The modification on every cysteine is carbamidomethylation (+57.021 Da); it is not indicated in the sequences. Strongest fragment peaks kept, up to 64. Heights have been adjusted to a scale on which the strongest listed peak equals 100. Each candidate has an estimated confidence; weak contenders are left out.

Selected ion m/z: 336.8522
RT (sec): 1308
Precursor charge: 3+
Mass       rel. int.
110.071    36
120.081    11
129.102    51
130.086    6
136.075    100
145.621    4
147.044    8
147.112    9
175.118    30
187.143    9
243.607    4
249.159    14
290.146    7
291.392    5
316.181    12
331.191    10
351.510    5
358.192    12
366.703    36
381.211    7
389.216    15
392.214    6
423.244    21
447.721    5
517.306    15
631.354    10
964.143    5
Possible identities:
1. YLTNKVDR - near certain
Modified residues: none
Calculated monoisotopic mass: 1007.5400 Da
Cleavages seen: 7 of 7
Order not fixed by the main ion series: none
What each peak is: 175.118 -> y1, 290.146 -> y2, 389.216 -> y3, 517.306 -> y4, 631.354 -> y5, 316.181 -> y5²⁺, 366.703 -> y6²⁺, 423.244 -> y7²⁺, 358.192 -> y6-NH3²⁺, 249.159 -> a2, 136.075 -> imm(Y)

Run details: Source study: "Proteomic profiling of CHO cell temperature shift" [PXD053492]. Material from Cricetulus griseus was analysed. Sample conditions: strain: CHO-K1 (monoclonal antibody producing); material: cells; medium: SFM-II; treatment: temperature shift to 31 °C. Digestion: trypsin. Instrument: Orbitrap Eclipse; fragmentation: HCD.